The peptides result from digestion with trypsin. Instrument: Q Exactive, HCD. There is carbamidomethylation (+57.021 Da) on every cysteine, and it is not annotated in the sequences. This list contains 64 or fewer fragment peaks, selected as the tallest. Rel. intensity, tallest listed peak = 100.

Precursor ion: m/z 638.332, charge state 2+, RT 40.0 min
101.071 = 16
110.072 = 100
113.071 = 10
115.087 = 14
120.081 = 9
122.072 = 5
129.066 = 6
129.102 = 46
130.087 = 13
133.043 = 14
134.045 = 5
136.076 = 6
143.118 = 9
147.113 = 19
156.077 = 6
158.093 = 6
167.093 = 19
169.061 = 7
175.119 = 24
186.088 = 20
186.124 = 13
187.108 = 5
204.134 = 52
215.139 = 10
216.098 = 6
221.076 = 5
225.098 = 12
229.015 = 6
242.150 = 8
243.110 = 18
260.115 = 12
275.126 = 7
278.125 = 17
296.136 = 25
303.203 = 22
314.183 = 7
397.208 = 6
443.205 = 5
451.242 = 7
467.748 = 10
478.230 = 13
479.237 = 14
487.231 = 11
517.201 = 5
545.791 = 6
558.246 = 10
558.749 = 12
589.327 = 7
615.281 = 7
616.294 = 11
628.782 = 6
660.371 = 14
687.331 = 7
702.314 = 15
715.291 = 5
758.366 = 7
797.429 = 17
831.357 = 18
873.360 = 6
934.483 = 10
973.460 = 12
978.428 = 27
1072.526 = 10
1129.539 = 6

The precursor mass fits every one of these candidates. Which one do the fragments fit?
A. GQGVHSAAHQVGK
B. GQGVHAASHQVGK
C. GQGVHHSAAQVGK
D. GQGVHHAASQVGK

Result: D, GQGVHHAASQVGK.

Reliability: 99%
Labelled peaks: H immonium at 110.07, y(2) at 204.13, y(1)-H2O at 129.10, y(3) at 303.20, b(2) at 186.09, y(1) at 147.11, b(3) at 243.11, y(8) at 797.43, Q immonium at 101.07, y(7) at 660.37, b(5) at 479.24, y(1)-NH3 at 130.09, y(2)-H2O at 186.12, b(10)-H2O²⁺ at 478.23, b(10) at 973.46, b(3)-H2O at 225.10, b(6) at 616.29, b(10)²⁺ at 487.23, b(11) at 1072.53, y(9)²⁺ at 467.75, y(9) at 934.48, b(7) at 687.33, int HH at 275.13, y(6) at 589.33, b(8) at 758.37, a(5) at 451.24, b(2)-NH3 at 169.06, b(12) at 1129.54, int SQ at 216.10, y(11)²⁺ at 545.79, a(2) at 158.09, y(2)-NH3 at 187.11